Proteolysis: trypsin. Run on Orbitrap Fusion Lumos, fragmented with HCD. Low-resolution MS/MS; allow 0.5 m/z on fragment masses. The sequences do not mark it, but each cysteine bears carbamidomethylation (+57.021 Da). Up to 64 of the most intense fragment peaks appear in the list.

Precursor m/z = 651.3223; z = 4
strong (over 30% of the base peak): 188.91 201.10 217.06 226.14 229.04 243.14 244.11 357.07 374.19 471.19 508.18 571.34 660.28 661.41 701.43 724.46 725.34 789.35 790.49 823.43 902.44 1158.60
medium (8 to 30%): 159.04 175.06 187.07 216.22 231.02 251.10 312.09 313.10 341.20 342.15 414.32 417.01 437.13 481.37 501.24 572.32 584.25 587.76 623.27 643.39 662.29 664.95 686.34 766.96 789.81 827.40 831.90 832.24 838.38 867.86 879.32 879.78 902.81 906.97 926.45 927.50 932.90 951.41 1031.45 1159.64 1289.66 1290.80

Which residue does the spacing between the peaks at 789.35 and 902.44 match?
The spacing of 113.09 matches leucine or isoleucine (L/I), whose residue mass is 113.08.

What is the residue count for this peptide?
Peptide length = 21 residues.

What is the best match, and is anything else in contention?
INNEIDQLMNQMQQIETQQRK (confidence 99%)

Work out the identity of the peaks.
216.22 y_3^2+; 342.15 b_3; 414.32 b_7^2+ or y_3-NH3; 471.19 b_4; 584.25 b_5; 643.39 y_5-NH3; 660.28 y_5; 661.41 y_5 iso1; 789.35 y_6; 827.40 b_7; 832.24 y_13^2+; 902.44 y_7; 1158.60 y_9; 1159.64 y_9 iso1; 1289.66 y_10